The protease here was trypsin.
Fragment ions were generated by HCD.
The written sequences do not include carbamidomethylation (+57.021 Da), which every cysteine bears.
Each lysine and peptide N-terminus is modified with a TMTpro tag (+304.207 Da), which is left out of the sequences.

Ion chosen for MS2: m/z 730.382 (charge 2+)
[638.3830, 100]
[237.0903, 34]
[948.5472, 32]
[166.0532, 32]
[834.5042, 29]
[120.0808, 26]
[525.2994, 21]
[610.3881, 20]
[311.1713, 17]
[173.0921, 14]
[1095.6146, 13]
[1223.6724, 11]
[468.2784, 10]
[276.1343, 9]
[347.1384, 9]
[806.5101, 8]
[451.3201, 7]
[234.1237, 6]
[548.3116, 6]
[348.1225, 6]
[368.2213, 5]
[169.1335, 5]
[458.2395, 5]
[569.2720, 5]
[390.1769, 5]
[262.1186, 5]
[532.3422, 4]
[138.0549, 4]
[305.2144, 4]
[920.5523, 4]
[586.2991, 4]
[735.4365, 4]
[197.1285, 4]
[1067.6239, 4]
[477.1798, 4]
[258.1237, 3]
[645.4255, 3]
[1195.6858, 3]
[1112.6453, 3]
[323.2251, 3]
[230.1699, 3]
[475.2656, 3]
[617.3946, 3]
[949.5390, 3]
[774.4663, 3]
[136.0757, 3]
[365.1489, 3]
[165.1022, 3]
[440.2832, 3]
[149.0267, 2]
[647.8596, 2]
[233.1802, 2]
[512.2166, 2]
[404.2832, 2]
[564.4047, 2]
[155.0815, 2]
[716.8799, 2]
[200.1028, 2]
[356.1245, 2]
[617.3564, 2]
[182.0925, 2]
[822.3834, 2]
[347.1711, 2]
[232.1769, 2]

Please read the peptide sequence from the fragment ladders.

The uncharged mass of the precursor at m/z 730.382 (2+) is 1458.749 Da.

y series | from C-terminus | start H2O + H+ (19.018):
y1 166.0532: +147.0354 = M(+15.99)
y2 237.0903: +71.0371 = A
y3 365.1489: +128.0586 = Q
y4 512.2166: +147.0677 = F
y(n) 822.3834: +310.1668 = residues not identified by this step
Whole peptide (MH+) minus the last y ion: 637.37 = a gap, perhaps F + W, after taking off the terminal +304.21

From a start of one proton (1.007), the b ions read from the N-terminal end:
b1 468.2784: +467.2711 = Y with the terminal +304.21
b2 525.2994: +57.0210 = G
b3 638.3830: +113.0836 = L/I
b4 735.4365: +97.0535 = P
b5 834.5042: +99.0677 = V
b6 948.5472: +114.0430 = N
b7 1095.6146: +147.0674 = F
b8 1223.6724: +128.0578 = Q
MH+ less water exceeds the last b ion by 218.07, corresponding to a gap, perhaps A + M(+15.99), or M + S

The peptide that matches is YGLPVNFQAM[+15.9949], with a calculated mass of 1458.750 Da. Telling L from I takes more than these masses.

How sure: 0.99
Ions assigned: 166.05 = y1, 237.09 = y2, 365.15 = y3, 512.22 = y4, 822.38 = y7, 468.28 = b1, 525.30 = b2, 638.38 = b3, 735.44 = b4, 834.50 = b5, 948.55 = b6, 1095.61 = b7, 1223.67 = b8, 173.09 = y2-CH4SO, 347.14 = y3-H2O, 348.12 = y3-NH3, 440.28 = a1, 610.39 = a3, 806.51 = a5, 920.55 = a6, 1067.62 = a7, 1195.69 = a8, 169.13 = internal PV-CO, 197.13 = internal PV, 200.10 = internal QA, 234.12 = internal NF-CO, 262.12 = internal NF, 276.13 = internal FQ, 311.17 = internal PVN, 347.17 = internal FQA, 390.18 = internal NFQ, 458.24 = internal PVNF, 586.30 = internal PVNFQ, 120.08 = immonium F, 136.08 = immonium Y, 305.21 = tag ion